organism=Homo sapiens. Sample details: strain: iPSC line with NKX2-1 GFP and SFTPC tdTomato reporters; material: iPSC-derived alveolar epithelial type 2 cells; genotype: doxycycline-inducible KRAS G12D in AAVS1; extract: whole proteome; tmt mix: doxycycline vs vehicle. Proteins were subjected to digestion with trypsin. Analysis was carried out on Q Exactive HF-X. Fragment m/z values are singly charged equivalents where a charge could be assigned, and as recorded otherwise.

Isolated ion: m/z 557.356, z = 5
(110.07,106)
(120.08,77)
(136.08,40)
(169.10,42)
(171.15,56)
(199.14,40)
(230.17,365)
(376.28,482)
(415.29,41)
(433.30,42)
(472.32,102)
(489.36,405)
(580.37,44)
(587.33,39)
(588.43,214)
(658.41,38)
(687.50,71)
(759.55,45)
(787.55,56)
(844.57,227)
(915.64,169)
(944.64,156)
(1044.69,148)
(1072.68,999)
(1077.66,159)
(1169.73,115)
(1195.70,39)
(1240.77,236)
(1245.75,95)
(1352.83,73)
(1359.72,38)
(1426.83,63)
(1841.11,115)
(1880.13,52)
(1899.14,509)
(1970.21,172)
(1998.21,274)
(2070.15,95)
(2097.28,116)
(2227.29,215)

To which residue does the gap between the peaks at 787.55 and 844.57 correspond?
Peak-to-peak difference 57.02; matches glycine (G), residue mass 57.02.

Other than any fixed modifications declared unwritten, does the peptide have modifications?
Yes, record a TMT 6/10/11-plex tag on the N-terminus, a TMT 6/10/11-plex tag on K1, a TMT 6/10/11-plex tag on K12 and a TMT 6/10/11-plex tag on K19.

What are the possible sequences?
[TMT6plex]-K[TMT6plex]TVGVEPAADGK[TMT6plex]GVVVVIK[TMT6plex] (prob. 0.99)

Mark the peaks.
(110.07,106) ?
(120.08,77) ?
(136.08,40) ?
(169.10,42) int PA
(171.15,56) int VV-CO
(199.14,40) int VV
(230.17,365) tag ion
(376.28,482) y1
(415.29,41) int GK[TMT6plex]
(433.30,42) ?
(472.32,102) b5^2
(489.36,405) y2
(580.37,44) ?
(587.33,39) int DGK[TMT6plex]G
(588.43,214) y3
(658.41,38) ?
(687.50,71) y4
(759.55,45) a3
(787.55,56) b3
(844.57,227) b4
(915.64,169) ?
(944.64,156) ?
(1044.69,148) a6
(1072.68,999) b6
(1077.66,159) ?
(1169.73,115) b7
(1195.70,39) ?
(1240.77,236) b8
(1245.75,95) ?
(1352.83,73) ?
(1359.72,38) ?
(1426.83,63) b10
(1841.11,115) b12
(1880.13,52) b13-H2O
(1899.14,509) ?
(1970.21,172) ?
(1998.21,274) ?
(2070.15,95) ?
(2097.28,116) ?
(2227.29,215) ?

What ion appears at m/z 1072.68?
The m/z 1072.68 peak is b6, meaning the first 6 residues (KTVGVE), charge 1+.